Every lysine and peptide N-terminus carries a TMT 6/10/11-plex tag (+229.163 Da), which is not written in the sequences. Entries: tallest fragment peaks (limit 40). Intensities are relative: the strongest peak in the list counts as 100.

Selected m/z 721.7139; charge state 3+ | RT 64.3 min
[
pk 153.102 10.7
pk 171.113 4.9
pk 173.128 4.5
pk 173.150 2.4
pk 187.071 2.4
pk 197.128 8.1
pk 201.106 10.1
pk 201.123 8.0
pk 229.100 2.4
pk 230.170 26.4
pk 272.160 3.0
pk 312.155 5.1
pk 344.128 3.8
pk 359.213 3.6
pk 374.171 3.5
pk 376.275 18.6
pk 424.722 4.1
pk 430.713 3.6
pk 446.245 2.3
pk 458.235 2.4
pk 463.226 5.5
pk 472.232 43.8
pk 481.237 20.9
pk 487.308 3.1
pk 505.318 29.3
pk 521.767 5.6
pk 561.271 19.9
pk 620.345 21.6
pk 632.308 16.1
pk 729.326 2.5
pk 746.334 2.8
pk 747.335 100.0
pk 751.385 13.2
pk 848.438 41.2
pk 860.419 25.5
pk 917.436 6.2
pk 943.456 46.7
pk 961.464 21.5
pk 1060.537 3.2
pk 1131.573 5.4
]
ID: ESDADITVAALPMDEK
Conf.: 99%
Molecular formula: C87[13C]8H157N19[15N]2O33S | Calculated monoisotopic mass: 2162.1182 Da | Bonds covered: 14 of 15 | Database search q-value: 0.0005 | Measured neutral mass: 2162.120 Da | Residues whose order the peaks leave open: A10-L11
Peak annotations: {"int(VA)": 171.11, "int(TV-CO)": 173.13, "int(DA)": 187.07, "int(PM-CO)": 201.11, "int(TV)": 201.12, "int(PM)": 229.10, "whole tag": 230.17, "int(TVA)": 272.16, "int(PMD)": 344.13, "b1": 359.21, "y1": 376.28, "y5²⁺": 424.72, "b2": 446.25, "y2-H2O": 487.31, "y2": 505.32, "b3": 561.27, "y3": 620.35, "b4": 632.31, "b5-H2O": 729.33, "b5": 747.34, "y4": 751.39, "y5": 848.44, "b6": 860.42, "b7-H2O": 943.46, "b7": 961.46, "b8": 1060.54, "b9": 1131.57}

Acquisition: The sample was taken from Lathyrus oleraceus subsp. oleraceus. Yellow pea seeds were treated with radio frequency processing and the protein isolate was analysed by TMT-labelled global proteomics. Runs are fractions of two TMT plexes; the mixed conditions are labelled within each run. Digestion was done with trypsin. Instrument = Q Exactive; fragmentation = HCD.